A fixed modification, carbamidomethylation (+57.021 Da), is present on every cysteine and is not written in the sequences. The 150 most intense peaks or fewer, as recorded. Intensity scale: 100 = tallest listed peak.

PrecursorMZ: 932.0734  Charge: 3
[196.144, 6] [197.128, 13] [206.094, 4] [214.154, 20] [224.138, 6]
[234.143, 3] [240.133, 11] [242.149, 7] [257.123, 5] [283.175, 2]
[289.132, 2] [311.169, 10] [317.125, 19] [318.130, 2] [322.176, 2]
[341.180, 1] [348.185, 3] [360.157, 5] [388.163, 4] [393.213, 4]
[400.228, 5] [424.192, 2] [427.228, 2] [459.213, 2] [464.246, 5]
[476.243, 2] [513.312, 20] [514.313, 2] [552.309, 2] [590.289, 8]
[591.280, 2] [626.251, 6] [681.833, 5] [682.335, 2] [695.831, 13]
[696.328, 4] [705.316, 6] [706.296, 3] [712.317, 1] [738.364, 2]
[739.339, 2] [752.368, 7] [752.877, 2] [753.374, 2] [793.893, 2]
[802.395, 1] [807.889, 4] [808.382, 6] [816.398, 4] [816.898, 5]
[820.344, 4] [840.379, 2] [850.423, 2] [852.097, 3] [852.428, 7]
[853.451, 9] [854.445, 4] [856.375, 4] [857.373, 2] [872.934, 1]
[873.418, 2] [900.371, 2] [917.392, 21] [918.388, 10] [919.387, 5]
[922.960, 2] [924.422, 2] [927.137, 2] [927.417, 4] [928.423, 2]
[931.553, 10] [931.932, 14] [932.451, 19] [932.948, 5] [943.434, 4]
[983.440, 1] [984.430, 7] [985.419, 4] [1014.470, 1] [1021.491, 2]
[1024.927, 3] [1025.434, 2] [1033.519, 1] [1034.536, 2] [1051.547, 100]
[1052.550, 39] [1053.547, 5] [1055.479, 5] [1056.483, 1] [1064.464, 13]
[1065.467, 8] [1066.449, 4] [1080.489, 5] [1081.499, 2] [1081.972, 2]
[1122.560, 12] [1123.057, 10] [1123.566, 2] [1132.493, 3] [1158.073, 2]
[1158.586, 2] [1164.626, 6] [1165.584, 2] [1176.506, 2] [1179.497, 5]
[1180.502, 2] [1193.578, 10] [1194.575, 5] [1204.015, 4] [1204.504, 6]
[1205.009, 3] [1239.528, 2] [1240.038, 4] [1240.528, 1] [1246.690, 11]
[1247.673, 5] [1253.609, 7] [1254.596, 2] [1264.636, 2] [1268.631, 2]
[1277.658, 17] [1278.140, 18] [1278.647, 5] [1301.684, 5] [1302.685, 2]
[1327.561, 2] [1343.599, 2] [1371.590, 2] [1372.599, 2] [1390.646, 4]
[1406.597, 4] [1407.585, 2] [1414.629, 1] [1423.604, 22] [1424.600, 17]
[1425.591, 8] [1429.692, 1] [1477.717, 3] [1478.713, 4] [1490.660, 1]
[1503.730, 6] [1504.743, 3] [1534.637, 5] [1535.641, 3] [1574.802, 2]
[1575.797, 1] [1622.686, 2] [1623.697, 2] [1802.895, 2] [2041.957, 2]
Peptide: MGQAGSTISN[Deamidated]SHAQPFDFPDDNQNSK (prob. 85%); alternatively MGQAGSTISNSHAQ[Deamidated]PFDFPDDNQNSK (prob. 5%)
These differ only in where the modification sits.
Modifications: deamidation on N10 | Bond coverage: 14 of 25 | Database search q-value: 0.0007 | Species: Macaca mulatta
Annotated peaks, taking the likeliest candidate:
234.143	y2
348.185	y3
476.243	y4
590.289	y5
705.316	y6
820.344	y7
917.392	y8
1064.464	y9
1179.497	y10
1423.604	y12
712.317	y12++
1622.686	y14
1024.927	y18++
1204.015	y22++
1239.528	y23++
317.125	b3
388.163	b4
1371.590	b14
459.213	y4-NH3
900.371	y8-NH3
1406.597	y12-NH3
1534.637	y13-NH3
289.132	a3
1343.599	a14
257.123	int(GQA)
424.192	int(SHAQ)
318.130	b3 iso1
918.388	y8 iso1
919.387	y8 iso2
1025.434	y18++ iso1
1065.467	y9 iso1
1180.502	y10 iso1
1240.038	y23++ iso1
1372.599	b14 iso1
1424.600	y12 iso1
1425.591	y12 iso2
1535.641	y13-NH3 iso1
1623.697	y14 iso1

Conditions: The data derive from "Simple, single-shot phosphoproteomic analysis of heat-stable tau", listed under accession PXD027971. The study's record names Macaca mulatta and Rattus norvegicus. Sample conditions: material: dorsolateral prefrontal cortex; time: 19.5 years of age; age group: aged, low tau phosphorylation; extract: heat-stable fraction, total lysate (unenriched). The peptides result from digestion with trypsin. The peptides were measured on Q Exactive.